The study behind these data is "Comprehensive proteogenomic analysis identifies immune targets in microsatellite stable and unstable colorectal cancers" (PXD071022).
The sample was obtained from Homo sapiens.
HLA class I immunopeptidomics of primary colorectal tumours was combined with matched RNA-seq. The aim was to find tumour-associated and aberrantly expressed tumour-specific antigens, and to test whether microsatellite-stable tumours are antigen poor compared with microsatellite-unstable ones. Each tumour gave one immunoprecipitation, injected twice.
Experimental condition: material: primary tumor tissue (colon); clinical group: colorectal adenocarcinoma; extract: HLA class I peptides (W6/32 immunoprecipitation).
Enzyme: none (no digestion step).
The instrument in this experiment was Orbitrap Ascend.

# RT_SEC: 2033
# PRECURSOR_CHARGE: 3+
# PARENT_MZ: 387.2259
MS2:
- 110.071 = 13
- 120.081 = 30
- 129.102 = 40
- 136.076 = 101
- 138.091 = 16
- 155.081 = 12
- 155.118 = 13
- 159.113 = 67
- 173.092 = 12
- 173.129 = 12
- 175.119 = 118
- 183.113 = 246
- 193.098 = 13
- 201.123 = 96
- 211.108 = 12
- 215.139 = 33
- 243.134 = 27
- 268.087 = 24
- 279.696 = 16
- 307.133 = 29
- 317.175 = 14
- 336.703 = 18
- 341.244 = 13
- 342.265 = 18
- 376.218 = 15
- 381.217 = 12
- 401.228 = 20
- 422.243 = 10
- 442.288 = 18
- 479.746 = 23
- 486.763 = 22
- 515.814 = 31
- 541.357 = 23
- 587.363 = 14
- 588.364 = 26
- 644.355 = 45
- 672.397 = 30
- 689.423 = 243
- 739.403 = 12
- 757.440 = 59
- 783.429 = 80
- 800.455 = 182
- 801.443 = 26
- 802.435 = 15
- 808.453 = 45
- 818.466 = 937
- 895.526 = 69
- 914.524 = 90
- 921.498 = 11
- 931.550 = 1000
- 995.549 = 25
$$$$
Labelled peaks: 175.119 [y1 +R] | 279.696 [y4²⁺ +VRK] | 689.423 [y5 +M] | 818.466 [y6 +E] | 931.550 [y7 +I] | 515.814 [y8²⁺ +V] | 442.288 [y3-NH3] | 541.357 [y4-NH3] | 672.397 [y5-NH3] | 336.703 [y5-NH3²⁺] | 800.455 [y6-H2O] | 801.443 [y6-NH3] | 401.228 [y6-NH3²⁺] | 914.524 [y7-NH3] | 211.108 [b2-H2O] | 201.123 [a2] | 215.139 [internal-IE-CO] | 243.134 [internal-IE]
Ranking:
1. EVIEMVRKR (prob. 0.99)
Modifications: none | Chemical formula: C49H90N16O14S | Calculated monoisotopic mass: 1158.6543 Da | Protein match: Inactive tyrosine-protein kinase transmembrane receptor ROR1 (ROR1, Q01973) | Protein positions: 700-708 | Stretches of unproven order: V6-K8